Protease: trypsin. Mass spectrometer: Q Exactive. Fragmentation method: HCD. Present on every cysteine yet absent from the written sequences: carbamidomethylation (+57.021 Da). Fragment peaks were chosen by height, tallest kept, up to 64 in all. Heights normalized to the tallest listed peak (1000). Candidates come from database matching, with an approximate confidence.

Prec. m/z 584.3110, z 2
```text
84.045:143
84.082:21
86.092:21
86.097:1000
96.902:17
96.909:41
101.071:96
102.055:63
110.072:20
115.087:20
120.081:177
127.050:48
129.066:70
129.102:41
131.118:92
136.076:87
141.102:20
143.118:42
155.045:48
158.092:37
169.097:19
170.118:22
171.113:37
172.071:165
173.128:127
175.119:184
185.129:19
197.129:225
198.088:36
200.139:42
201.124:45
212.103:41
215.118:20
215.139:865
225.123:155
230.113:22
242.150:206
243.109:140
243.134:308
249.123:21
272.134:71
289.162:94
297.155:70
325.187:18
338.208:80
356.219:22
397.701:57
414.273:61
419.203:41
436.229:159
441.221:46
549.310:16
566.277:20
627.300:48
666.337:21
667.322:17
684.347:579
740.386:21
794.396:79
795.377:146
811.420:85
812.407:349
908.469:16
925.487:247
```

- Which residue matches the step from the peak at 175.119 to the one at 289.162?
  The step is 114.043; asparagine (N) has residue mass 114.043 and matches it.

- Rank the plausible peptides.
  1. EILQTFFNR: 0.99

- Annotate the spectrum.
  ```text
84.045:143 imm E-H2O
84.082:21 ?
86.092:21 ?
86.097:1000 imm L/I
96.902:17 ?
96.909:41 ?
101.071:96 imm Q
102.055:63 a1
110.072:20 ?
115.087:20 ?
120.081:177 imm F
127.050:48 ?
129.066:70 ?
129.102:41 ?
131.118:92 ?
136.076:87 ?
141.102:20 ?
143.118:42 ?
155.045:48 ?
158.092:37 y1-NH3
169.097:19 ?
170.118:22 ?
171.113:37 ?
172.071:165 ?
173.128:127 ?
175.119:184 y1
185.129:19 ?
197.129:225 ?
198.088:36 ?
200.139:42 ?
201.124:45 ?
212.103:41 int QT-H2O
215.118:20 ?
215.139:865 a2
225.123:155 b2-H2O
230.113:22 int QT
242.150:206 int LQ
243.109:140 ?
243.134:308 b2
249.123:21 int TF
272.134:71 y2-NH3
289.162:94 y2
297.155:70 ?
325.187:18 ?
338.208:80 b3-H2O
356.219:22 b3
397.701:57 y6-H2O++
414.273:61 ?
419.203:41 y3-NH3
436.229:159 y3
441.221:46 ?
549.310:16 ?
566.277:20 y4-NH3
627.300:48 ?
666.337:21 y5-H2O
667.322:17 y5-NH3
684.347:579 y5
740.386:21 ?
794.396:79 y6-H2O
795.377:146 y6-NH3
811.420:85 ?
812.407:349 y6
908.469:16 y7-NH3
925.487:247 y7
```
Looks chimeric with: GNAVAALENVALWHER (3+), giving b2 172.071, b3 243.109, y3 441.221, y4 627.300, y5 740.386, y6 811.420